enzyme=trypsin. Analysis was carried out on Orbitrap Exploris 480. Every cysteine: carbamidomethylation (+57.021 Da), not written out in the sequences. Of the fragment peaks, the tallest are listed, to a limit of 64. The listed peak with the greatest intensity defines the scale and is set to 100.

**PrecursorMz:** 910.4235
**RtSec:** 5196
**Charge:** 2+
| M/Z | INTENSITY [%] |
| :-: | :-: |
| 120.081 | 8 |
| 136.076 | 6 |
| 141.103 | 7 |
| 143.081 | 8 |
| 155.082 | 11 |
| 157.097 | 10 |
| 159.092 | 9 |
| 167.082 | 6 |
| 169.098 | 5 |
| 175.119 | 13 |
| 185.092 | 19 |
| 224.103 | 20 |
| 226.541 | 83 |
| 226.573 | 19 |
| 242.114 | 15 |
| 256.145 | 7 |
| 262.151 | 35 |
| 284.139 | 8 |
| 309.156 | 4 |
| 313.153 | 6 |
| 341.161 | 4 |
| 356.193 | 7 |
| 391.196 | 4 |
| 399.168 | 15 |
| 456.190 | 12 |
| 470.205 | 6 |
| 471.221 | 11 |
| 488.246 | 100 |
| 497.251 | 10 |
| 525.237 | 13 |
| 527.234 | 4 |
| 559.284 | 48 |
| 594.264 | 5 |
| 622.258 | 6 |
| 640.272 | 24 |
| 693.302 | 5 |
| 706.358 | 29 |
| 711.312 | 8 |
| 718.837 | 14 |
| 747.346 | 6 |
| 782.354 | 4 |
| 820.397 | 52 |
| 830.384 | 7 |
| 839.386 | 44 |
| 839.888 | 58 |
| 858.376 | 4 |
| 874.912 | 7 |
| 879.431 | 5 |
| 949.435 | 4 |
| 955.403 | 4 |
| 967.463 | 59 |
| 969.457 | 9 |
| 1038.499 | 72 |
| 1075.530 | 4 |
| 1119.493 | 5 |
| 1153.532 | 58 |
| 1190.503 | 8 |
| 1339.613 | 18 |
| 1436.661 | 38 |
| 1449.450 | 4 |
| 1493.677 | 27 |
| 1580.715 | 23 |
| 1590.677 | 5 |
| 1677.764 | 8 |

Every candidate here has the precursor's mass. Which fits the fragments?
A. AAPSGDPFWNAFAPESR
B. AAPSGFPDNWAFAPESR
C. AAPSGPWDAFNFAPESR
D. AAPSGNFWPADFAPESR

The answer is C. b and y ions matched in the spectrum: 15 for A, 15 for B, 21 for C and 15 for D.

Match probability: 99%
Fragment matches:
mz,ion
488.246,y4
1038.499,y9
967.463,y8
839.888,y15^2 isotope
1153.532,y10
820.397,y7
559.284,y5
839.386,y15^2
1436.661,y12
262.151,y2
706.358,y6
1493.677,y13
640.272,int(PSGPWD)
1580.715,y14
224.103,int(PSG-18)
185.092,int(PS)
1339.613,y11
399.168,int(PWD)
242.114,int(PSG)
718.837,y12^2
175.119,y1
456.190,int(GPWD)
155.082,int(GP)
471.221,y4-17
157.097,int(PS-28)
159.092,imm W
1677.764,y15
143.081,b2
284.139,int(PW)
120.081,imm F
141.103,int(AP-28)
874.912,y16^2
830.384,y15-18^2
256.145,int(PW-28)
167.082,int(PS-18)
470.205,int(PWDA)
747.346,y13^2
313.153,int(APSG)
169.098,int(AP)
391.196,y3
782.354,b8
341.161,int(GPW)
309.156,b4-18